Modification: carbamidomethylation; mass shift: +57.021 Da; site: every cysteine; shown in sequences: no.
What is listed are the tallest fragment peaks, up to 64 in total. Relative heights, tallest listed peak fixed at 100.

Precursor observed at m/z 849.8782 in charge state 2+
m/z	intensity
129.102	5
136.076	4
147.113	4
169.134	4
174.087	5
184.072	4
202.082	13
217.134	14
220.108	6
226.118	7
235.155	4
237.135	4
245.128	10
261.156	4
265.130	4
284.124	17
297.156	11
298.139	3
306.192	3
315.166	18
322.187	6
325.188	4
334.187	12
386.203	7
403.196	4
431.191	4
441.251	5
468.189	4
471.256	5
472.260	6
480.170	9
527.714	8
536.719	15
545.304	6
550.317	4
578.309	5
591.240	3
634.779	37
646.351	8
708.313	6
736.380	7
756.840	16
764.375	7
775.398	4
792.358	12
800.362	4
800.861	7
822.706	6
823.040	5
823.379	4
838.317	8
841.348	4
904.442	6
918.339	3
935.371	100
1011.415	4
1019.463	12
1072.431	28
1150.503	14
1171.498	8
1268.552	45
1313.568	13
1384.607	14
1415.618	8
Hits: {"NSIAYMDEETGNLNK": "probable"}
Monoisotopic mass: 1697.7567 Da
Error: -8.7 ppm
Cleavages seen: 11 of 14
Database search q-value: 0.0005
Precursor neutral mass: 1697.742 Da
Residues whose order the peaks leave open: N1-S2, G11-L13
Assignments: 315.166 [b3] | 1150.503 [y10] | 1384.607 [y12] | 1313.568 [y11] | 202.082 [b2] | 1019.463 [y9] | 297.156 [b3-H2O] | 646.351 [y6] | 386.203 [b4] | 904.442 [y8] | 545.304 [y5] | 471.256 [y4-NH3] | 174.087 [a2] | 129.102 [y1-H2O] | 147.113 [y1] | 261.156 [y2] | 136.076 [Y immonium] | 184.072 [b2-H2O] | 775.398 [y7] | 298.139 [b3-NH3]

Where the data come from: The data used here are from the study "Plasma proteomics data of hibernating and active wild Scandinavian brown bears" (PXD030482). Biological source: Ursus arctos arctos. The sample: material: blood plasma (EDTA); extract: 50K MWCO filter permeate. Protein digestion was performed with trypsin. Tandem mass spectra were obtained on Q Exactive HF by means of HCD fragmentation.